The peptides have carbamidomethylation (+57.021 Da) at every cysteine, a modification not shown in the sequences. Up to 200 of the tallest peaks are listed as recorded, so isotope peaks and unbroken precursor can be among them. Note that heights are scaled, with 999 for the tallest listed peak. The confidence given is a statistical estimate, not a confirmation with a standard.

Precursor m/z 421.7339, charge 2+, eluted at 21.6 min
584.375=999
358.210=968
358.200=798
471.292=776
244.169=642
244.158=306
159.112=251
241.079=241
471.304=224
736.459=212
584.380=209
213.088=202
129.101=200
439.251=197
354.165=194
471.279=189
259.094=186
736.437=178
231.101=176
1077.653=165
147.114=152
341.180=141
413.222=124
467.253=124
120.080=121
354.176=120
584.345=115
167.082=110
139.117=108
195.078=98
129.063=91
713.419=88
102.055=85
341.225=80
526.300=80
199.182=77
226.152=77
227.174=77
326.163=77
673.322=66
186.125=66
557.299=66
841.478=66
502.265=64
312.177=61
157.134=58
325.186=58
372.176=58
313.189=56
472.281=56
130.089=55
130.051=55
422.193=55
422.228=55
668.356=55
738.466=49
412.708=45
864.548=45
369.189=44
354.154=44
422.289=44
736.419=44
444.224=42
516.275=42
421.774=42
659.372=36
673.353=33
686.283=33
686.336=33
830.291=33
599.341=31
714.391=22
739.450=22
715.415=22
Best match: EELINPK (very strong, 99%)
Error: -1.5 ppm; Share of listed intensity explained: 50%; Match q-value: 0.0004; Neutral mass: 841.453 Da; Order not fixed by the main ion series: none
Interpreted peaks:
147.114	y1 +K
244.169	y2 +P
358.210	y3 +N
471.292	y4 +I
584.375	y5 +L
713.419	y6 +E
259.094	b2 +EE
372.176	b3 +L
129.101	y1-H2O
130.089	y1-NH3
341.180	y3-NH3
241.079	b2-H2O
354.165	b3-H2O
467.253	b4-H2O
102.055	a1
231.101	a2
413.222	precursor-NH3^2+
199.182	int(LI-CO)
227.174	int(LI)
325.186	int(INP)

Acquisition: Digestion protease: trypsin. Measurements were performed with Orbitrap Fusion as the instrument.